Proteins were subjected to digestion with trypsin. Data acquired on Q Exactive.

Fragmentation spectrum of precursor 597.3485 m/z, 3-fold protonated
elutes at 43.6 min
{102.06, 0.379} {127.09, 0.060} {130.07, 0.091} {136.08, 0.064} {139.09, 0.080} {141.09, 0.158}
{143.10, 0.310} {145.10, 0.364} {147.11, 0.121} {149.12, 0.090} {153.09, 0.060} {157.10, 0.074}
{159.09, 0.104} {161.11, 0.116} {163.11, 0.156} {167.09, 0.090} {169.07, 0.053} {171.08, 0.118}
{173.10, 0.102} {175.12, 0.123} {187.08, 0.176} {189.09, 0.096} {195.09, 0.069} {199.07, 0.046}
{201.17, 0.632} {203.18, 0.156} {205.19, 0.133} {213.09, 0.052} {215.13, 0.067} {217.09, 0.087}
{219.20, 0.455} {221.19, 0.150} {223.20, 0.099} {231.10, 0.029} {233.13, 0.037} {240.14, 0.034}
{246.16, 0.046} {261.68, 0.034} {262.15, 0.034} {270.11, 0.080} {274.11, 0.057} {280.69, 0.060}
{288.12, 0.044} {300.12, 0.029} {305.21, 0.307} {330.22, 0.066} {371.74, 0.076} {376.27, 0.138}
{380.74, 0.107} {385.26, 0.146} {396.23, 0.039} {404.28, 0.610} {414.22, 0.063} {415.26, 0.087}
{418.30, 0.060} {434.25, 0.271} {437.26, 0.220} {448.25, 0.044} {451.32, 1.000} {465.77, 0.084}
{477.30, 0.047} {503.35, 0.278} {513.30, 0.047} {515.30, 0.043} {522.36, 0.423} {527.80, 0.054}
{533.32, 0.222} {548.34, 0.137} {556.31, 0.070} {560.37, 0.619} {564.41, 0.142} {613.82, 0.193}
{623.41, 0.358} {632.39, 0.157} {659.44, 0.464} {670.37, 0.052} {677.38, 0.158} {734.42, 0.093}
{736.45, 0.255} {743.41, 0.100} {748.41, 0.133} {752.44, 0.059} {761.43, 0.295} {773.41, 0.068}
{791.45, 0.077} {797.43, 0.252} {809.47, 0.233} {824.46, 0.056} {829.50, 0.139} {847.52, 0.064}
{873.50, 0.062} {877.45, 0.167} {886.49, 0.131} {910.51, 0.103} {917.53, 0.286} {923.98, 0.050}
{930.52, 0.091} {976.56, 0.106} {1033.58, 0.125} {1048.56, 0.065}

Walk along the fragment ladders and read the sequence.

The neutral mass of the precursor (m/z 597.3485, 3+) is 1789.024 Da.

Reading from the C-terminal end, the y series starts at water plus a proton (19.018):
y1 451.32: +432.30 = K(+304.21)
y2 564.41: +113.09 = L/I
y4 736.45: +172.04 = a gap that may be D + G (this step gives no order)
y5 873.50: +137.05 = H
y6 930.52: +57.02 = G
Last y ion to MH+: 859.51 = an unread stretch

b ions in order from the N-terminus, measured from a proton (1.007):
b1 434.25: +433.24 = E with the terminal +304.21
b2 533.32: +99.07 = V
b3 632.39: +99.07 = V
b4 761.43: +129.04 = E
b ion 917.53: +156.10 = a gap that may be R, or G + V (this step gives no order)

Joining the ladders at b 761.43 and y 930.52: 99.09 = V

Combined: [iTRAQ8plex]-EVVEVGH<172.04>LK[iTRAQ8plex]. These steps give only the mass of each gap. I and L are not distinguished.

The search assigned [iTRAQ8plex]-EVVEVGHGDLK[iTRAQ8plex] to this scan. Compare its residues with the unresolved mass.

GD weighs 172.048, for the gap of 172.04.
The whole peptide comes to 1789.020 Da, against 1789.024 measured.

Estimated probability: 99%
Annotated peaks:
* 451.32 = y1
* 564.41 = y2
* 736.45 = y4
* 873.50 = y5
* 437.26 = y5(2+)
* 930.52 = y6
* 465.77 = y6(2+)
* 515.30 = y7(2+)
* 434.25 = b1
* 533.32 = b2
* 632.39 = b3
* 761.43 = b4
* 917.53 = b6
* 527.80 = b7(2+)
* 556.31 = b8(2+)
* 613.82 = b9(2+)
* 670.37 = b10(2+)
* 743.41 = b4-H2O
* 305.21 = tag ion